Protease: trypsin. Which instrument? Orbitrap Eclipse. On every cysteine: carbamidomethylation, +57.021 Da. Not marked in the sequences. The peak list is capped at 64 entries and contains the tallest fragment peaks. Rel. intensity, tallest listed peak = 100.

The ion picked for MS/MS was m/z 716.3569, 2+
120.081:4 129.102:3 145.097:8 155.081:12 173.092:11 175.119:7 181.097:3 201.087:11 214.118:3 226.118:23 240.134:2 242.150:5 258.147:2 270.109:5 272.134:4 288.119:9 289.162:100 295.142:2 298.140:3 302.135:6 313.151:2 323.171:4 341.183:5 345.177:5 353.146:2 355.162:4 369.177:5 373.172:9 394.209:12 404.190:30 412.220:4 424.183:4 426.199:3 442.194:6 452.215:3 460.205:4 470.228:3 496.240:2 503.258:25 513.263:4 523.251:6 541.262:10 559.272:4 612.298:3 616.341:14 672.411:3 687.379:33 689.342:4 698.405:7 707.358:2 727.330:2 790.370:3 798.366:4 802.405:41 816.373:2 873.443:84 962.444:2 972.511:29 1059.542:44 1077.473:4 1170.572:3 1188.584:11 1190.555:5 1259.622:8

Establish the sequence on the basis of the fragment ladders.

The 2+ precursor at m/z 716.3569 corresponds to a neutral mass of 1430.699 Da.

y series, read from the C-terminus, beginning at water plus a proton (19.018):
y1 175.119: +156.101 = R
y2 289.162: +114.043 = N
y3 404.190: +115.028 = maybe D
y4 503.258: +99.068 = V
y5 616.341: +113.083 = L/I
y6 687.379: +71.038 = A
y7 802.405: +115.026 = D
y8 873.443: +71.038 = A
y9 972.511: +99.068 = V
y10 1059.542: +87.031 = S
y11 1188.584: +129.042 = E
y12 1259.622: +71.038 = A
Beyond the last y ion, up to the whole peptide (MH+): 172.08 = a gap that fits A + T (order open)

b ladder, read from the N-terminal end, beginning with a proton (1.007):
b2 173.092: +172.085 = a gap that fits A + T (order open)
b4 373.172: +200.080 = a gap that fits A + E (order open)
b5 460.205: +87.033 = S
b6 559.272: +99.067 = V
b(n) 816.373: +257.101 = a gap that fits A + W, or C(+57.02) + P, or E + Q (order open)

What the steps support is [172.085]AESVADALV[115.028]NR; they leave the rest open. L = Leu or Ile.

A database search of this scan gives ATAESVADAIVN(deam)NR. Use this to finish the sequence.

172.085: AT, 172.085 by calculation
115.028: N(deam), 115.027 by calculation
Whole peptide: calculated 1430.700 Da, measured 1430.699.

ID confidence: 0.99
Peaks accounted for:
- a2, 145.097
- b2-H2O, 155.081
- b2, 173.092
- y1, 175.119
- internal-AE, 201.087
- b3-H2O, 226.118
- internal-SVA-H2O, 240.134
- internal-SVA, 258.147
- internal-AES-H2O, 270.109
- y2-NH3, 272.134
- internal-AES, 288.119
- y2, 289.162
- internal-TAE, 302.135
- a4, 345.177
- b4-H2O, 355.162
- b4, 373.172
- y3, 404.190
- b5-H2O, 442.194
- b5, 460.205
- y4, 503.258
- b6-H2O, 541.262
- b6, 559.272
- b7-H2O, 612.298
- y5, 616.341
- y6, 687.379
- parent-H2O²⁺, 707.358
- b8-H2O, 727.330
- b9-H2O, 798.366
- y7, 802.405
- b9, 816.373
- y8, 873.443
- y9, 972.511
- y10, 1059.542
- y11-H2O, 1170.572
- y11, 1188.584
- y12, 1259.622